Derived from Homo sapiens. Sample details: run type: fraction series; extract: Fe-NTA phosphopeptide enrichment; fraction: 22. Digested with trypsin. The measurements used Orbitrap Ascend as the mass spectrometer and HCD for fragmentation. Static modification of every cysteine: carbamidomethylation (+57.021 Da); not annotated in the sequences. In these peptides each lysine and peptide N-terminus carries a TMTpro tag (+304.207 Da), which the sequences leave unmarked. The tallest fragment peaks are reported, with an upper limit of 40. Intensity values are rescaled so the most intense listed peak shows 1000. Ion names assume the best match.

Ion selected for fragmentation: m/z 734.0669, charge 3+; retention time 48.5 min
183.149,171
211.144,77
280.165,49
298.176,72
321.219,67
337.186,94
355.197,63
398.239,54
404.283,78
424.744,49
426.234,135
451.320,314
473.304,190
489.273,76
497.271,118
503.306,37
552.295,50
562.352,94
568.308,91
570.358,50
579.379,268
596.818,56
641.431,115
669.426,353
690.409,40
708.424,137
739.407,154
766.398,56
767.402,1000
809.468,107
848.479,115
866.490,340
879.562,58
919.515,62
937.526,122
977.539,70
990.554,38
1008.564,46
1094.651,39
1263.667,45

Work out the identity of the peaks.
451.320 → y1 +K
579.379 → y2 +Q
708.424 → y3 +E
809.468 → y4 +T
866.490 → y5 +G
937.526 → y6 +A
1008.564 → y7 +A
404.283 → b1 +V
767.402 → b4 +S(ph)PV
977.539 → b6 +PL
1263.667 → b10
562.352 → y2-17
690.409 → y3-18
848.479 → y5-18
424.744 → y5-18(2+)
919.515 → y6-18
990.554 → y7-18
473.304 → b2-98
570.358 → b3-98
669.426 → b4-98
879.562 → b6-98
1094.651 → b9-98
739.407 → a4
183.149 → int(PL-28)
211.144 → int(PL)
280.165 → int(PLS-18)
298.176 → int(PLS)
355.197 → int(PLSG)
426.234 → int(PLSGA)
497.271 → int(PLSGAA)

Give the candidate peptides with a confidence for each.
VS(ph)PVPLSGAAAGTEQK (prob. 0.99)

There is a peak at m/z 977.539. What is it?
Peak at m/z 977.539, assigned b6: the first 6 residues (VSPVPL), charge 1+.

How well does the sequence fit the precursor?
The m/z should be 734.0672 in theory, so the error is -0.4 ppm.

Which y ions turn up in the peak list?
y1, y2, y3, y4, y5, y6 and y7.

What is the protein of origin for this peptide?
Zinc finger protein 462 (ZNF462, Q96JM2), residues 2171 to 2186.